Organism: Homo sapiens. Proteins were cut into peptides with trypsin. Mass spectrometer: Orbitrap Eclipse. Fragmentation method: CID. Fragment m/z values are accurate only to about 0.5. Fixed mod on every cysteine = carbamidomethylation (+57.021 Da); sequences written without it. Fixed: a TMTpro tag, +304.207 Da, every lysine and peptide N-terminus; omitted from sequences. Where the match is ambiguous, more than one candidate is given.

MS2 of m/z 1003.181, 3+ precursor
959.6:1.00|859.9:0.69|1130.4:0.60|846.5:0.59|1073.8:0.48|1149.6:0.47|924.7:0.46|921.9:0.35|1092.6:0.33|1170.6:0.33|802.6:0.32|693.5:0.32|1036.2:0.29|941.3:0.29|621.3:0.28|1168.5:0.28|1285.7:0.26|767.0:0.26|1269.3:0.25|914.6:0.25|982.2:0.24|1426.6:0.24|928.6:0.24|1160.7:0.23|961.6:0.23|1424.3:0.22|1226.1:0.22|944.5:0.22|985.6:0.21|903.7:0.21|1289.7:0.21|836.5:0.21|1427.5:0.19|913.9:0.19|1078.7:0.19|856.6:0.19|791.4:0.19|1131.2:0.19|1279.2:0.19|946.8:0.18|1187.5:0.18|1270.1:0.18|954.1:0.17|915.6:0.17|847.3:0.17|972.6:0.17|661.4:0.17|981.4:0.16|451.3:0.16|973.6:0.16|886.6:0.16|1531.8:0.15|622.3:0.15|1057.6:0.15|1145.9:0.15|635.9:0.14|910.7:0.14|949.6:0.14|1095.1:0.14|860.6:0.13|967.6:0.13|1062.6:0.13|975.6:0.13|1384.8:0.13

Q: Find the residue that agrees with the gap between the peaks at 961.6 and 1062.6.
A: Gap: 101.0 | Match: threonine (T) | Residue mass: 101.0

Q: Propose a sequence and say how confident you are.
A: {"AWVWNTHADFADECPKPELL": "high"}

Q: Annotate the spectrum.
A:
635.9  b8^2+
661.4  b3
693.5  b9^2+
767.0  b10^2+
802.6  b11^2+
846.5  b16^3+
859.9  b12^2+
886.6  y5-NH3
903.7  y5
921.9  b18^3+
924.7  b13^2+
944.5  b5-NH3
959.6  b19^3+
961.6  b5
1062.6  b6
1160.7  y7
1269.3  b16^2+
1289.7  y8

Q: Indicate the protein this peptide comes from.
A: Ran-specific GTPase-activating protein (RANBP1, P43487), residues 119 to 138.